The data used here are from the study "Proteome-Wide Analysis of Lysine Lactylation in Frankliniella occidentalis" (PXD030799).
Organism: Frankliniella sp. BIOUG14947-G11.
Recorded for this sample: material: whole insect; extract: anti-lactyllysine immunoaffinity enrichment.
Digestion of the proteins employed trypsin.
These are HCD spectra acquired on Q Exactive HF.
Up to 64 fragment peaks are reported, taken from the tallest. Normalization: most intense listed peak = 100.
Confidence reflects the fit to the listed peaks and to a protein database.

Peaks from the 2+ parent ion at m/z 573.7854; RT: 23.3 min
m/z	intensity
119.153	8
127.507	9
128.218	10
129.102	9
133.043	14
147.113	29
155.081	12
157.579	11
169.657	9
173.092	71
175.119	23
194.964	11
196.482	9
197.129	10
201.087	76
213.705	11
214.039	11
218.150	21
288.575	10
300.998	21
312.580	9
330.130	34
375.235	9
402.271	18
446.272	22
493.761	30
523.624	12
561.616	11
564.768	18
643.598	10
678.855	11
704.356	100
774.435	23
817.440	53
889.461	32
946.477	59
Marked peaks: 175.119 -> y_1 +R | 375.235 -> y_2 +K(+72.02) | 446.272 -> y_3 +A | 704.356 -> y_5 +EE | 817.440 -> y_6 +L | 946.477 -> y_7 +E | 201.087 -> b_2 +AE | 330.130 -> b_3 +E | 173.092 -> a_2
Likeliest peptide: AEELEEAK(+72.02)R
Certainty: moderate
Neutral mass: 1145.556 Da